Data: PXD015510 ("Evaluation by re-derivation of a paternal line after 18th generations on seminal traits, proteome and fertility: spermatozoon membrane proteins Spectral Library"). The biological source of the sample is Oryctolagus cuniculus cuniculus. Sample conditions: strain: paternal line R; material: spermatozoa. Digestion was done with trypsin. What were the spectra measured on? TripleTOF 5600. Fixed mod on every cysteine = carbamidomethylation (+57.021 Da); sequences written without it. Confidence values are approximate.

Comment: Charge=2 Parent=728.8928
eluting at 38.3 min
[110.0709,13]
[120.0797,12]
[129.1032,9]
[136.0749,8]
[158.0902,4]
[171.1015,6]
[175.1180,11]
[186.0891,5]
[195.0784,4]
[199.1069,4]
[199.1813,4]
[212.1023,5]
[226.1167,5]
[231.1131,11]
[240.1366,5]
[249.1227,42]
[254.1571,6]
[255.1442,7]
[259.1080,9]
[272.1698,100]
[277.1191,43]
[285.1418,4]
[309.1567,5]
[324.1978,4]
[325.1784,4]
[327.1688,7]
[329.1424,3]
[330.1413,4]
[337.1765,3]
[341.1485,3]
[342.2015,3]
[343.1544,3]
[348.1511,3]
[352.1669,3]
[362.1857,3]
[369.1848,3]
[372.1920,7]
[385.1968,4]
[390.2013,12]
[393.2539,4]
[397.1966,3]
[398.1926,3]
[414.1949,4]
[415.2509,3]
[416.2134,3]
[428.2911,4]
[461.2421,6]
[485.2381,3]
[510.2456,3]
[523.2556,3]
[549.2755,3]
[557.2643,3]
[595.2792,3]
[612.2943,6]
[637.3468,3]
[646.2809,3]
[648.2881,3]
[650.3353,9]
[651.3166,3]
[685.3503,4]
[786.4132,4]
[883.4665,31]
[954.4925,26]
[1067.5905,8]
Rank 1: EFLIAPTQLGDPR, 0.99
Elemental formula: C66H105N17O20; Error: -0.8 ppm; Share of listed intensity explained: 63%; Cleavages seen: 8 of 12; Protein: Maestro heat like repeat family member 2B (MROH2B, G1U8H3); Stretches of unproven order: E1-F2, Q8-D11
Assignments: Imm-F 120.0797, y1-NH3+ 158.0902, y1+ 175.1180, PT internal 199.1069, a2+ 249.1227, y2-NH3+ 255.1442, b2-H2O+ 259.1080, y2+ 272.1698, b2+ 277.1191, y3-H2O+ 369.1848, b3-H2O+ 372.1920, y7-NH3++ 385.1968, b3+ 390.2013, QLGD internal 414.1949, PTQLGD internal 612.2943, y6+ 685.3503, y7+ 786.4132, y8+ 883.4665, y9+ 954.4925, y10+ 1067.5905